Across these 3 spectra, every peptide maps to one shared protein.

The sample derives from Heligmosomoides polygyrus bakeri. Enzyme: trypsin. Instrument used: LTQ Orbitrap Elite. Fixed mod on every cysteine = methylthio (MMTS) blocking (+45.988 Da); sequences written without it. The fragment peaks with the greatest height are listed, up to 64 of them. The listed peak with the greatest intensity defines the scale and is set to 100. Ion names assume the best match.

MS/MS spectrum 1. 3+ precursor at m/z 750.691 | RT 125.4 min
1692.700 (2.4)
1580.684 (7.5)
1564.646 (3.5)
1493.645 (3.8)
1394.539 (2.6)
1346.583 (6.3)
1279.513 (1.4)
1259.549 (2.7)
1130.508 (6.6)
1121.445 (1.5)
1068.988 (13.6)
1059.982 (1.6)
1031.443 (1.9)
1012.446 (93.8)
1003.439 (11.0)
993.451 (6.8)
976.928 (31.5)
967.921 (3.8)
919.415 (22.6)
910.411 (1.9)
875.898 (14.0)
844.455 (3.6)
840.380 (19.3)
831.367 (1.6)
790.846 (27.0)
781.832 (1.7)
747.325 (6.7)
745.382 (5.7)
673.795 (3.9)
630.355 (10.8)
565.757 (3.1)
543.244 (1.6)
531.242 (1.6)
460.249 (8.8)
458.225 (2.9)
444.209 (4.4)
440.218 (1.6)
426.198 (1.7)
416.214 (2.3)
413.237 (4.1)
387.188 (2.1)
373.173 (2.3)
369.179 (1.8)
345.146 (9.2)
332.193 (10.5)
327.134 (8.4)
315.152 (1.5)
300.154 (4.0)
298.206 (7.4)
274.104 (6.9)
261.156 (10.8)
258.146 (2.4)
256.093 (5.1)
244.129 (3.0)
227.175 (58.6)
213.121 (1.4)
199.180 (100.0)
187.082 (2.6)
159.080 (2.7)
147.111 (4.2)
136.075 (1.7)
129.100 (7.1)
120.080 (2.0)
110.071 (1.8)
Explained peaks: 147.11 [y1+ +K]; 261.16 [y2+ +N]; 332.19 [y3+ +A]; 460.25 [y4+ +Q]; 630.36 [y6+ +GI]; 745.38 [y7+ +D]; 844.46 [y8+ +V]; 993.45 [y9+ +C]; 1130.51 [y10+ +H]; 565.76 [y10++]; 1259.55 [y11+ +E]; 1346.58 [y12+ +S]; 673.80 [y12++]; 1493.65 [y13+ +F]; 747.33 [y13++]; 1580.68 [y14+ +S]; 790.85 [y14++]; 840.38 [y15++ +V]; 875.90 [y16++ +A]; 919.42 [y17++ +S]; 976.93 [y18++ +D]; 1012.45 [y19++ +A]; 1068.99 [y20++ +L]; 227.18 [b2+ +LL]; 413.24 [b4+ +AD]; 244.13 [y2-NH3+]; 781.83 [y14-H2O++]; 831.37 [y15-H2O++]; 910.41 [y17-H2O++]; 967.92 [y18-H2O++]; 1003.44 [y19-H2O++]; 1059.98 [y20-H2O++]; 199.18 [a2+]; 256.09 [int ADS-H2O]; 258.15 [int SAV]; 274.10 [int ADS]; 300.15 [int LAD]; 373.17 [int DSAV]; 387.19 [int LADS]; 110.07 [imm. H]; 120.08 [imm. F]
Suggested sequence: LLADSAVSFSEHCVDGIQANK, 99%

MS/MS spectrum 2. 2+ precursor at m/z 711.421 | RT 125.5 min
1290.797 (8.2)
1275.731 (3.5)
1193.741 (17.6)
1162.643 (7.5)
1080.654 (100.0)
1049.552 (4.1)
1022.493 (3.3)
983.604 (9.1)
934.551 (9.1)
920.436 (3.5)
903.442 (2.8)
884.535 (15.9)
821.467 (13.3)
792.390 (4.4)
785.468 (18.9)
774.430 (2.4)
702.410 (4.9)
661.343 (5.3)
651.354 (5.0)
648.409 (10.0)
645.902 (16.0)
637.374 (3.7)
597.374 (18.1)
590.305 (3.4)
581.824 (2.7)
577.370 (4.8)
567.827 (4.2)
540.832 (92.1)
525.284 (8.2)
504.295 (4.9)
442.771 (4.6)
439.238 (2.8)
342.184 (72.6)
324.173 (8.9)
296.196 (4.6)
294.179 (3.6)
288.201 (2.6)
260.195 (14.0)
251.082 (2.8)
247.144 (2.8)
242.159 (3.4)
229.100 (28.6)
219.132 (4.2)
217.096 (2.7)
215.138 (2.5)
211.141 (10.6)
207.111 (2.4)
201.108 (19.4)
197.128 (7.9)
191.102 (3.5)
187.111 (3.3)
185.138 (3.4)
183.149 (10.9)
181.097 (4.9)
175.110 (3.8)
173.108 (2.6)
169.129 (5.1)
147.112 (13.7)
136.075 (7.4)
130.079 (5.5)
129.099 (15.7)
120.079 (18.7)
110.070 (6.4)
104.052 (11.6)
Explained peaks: 147.11 [y1+ +K]; 260.20 [y2+ +L]; 577.37 [y5+ +FGI]; 648.41 [y6+ +A]; 785.47 [y7+ +H]; 884.54 [y8+ +V]; 442.77 [y8++]; 983.60 [y9+ +V]; 1080.65 [y10+ +P]; 540.83 [y10++]; 1193.74 [y11+ +L]; 597.37 [y11++]; 1290.80 [y12+ +P]; 645.90 [y12++]; 229.10 [b2+ +MP]; 342.18 [b3+ +L]; 439.24 [b4+ +P]; 637.37 [b6+ +VV]; 774.43 [b7+ +H]; 1049.55 [b10+ +AFG]; 525.28 [b10++]; 1162.64 [b11+ +I]; 581.82 [b11++]; 1275.73 [b12+ +L]; 324.17 [b3-H2O+]; 201.11 [a2+]; 702.41 [parent-H2O++]; 197.13 [int PV]; 296.20 [int PVV]; 504.30 [int PVVHA]; 104.05 [imm. M]; 110.07 [imm. H]; 120.08 [imm. F]
Suggested sequence: MPLPVVHAFGILK, 99%

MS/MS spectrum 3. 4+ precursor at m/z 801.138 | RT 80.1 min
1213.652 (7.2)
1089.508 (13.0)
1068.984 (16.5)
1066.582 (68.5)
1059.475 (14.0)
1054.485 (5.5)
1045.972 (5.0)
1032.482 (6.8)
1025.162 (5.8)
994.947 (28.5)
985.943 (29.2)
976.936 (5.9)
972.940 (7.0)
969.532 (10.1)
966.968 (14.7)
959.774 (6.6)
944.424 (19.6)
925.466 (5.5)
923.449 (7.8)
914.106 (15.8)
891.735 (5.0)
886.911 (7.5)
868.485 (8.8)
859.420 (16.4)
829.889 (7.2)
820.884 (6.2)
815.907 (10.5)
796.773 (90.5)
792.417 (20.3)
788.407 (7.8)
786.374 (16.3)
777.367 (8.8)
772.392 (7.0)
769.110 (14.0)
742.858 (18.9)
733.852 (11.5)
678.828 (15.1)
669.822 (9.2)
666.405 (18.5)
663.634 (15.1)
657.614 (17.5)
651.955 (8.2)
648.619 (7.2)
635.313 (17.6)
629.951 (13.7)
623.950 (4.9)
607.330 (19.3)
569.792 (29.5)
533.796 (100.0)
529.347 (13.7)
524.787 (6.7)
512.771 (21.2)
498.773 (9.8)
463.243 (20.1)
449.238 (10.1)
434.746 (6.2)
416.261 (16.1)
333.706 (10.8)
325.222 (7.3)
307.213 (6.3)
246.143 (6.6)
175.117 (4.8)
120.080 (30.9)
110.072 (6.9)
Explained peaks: 175.12 [y1+ +R]; 416.26 [y4+ +AVA]; 529.35 [y5+ +I]; 666.41 [y6+ +H]; 333.71 [y6++]; 868.49 [y8+ +AM]; 434.75 [y8++]; 969.53 [y9+ +T]; 1066.58 [y10+ +P]; 533.80 [y10++]; 1213.65 [y11+ +F]; 607.33 [y11++]; 772.39 [y14++ +NDT]; 815.91 [y15++ +S]; 859.42 [y16++ +S]; 923.45 [y17++ +Q]; 966.97 [y18++ +S]; 1032.48 [y19++ +M]; 1089.51 [y20++ +N]; 959.77 [y26+++]; 769.11 [y28++++ +PV]; 325.22 [b3+ +KPV]; 788.41 [b7+]; 925.47 [b8+ +H]; 512.77 [b9++ +V]; 569.79 [b10++ +N]; 635.31 [b11++ +M]; 678.83 [b12++ +S]; 742.86 [b13++ +Q]; 786.37 [b14++ +S]; 829.89 [b15++ +S]; 886.91 [b16++ +N]; 944.42 [b17++ +D]; 629.95 [b17+++]; 994.95 [b18++ +T]; 663.63 [b18+++]; 891.74 [b24+++]; 524.79 [y10-H2O++]; 307.21 [b3-H2O+]; 669.82 [b12-H2O++]; 733.85 [b13-H2O++]; 777.37 [b14-H2O++]; 820.88 [b15-H2O++]; 985.94 [b18-H2O++]; 1059.48 [b19-H2O++]; 110.07 [imm. H]; 120.08 [imm. F]
Suggested sequence: KPVHPNDHVNMSQSSNDTFPTAMHIAVAR, 99%

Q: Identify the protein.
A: fumarate hydratase (HPBE_LOCUS767, A0A183F3M4).

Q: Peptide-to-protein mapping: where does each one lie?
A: MPLPVVHAFGILK (58-70), KPVHPNDHVNMSQSSNDTFPTAMHIAVAR (143-171), LLADSAVSFSEHCVDGIQANK (392-412).

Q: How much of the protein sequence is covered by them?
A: Of 470 residues, they cover 63 (13%).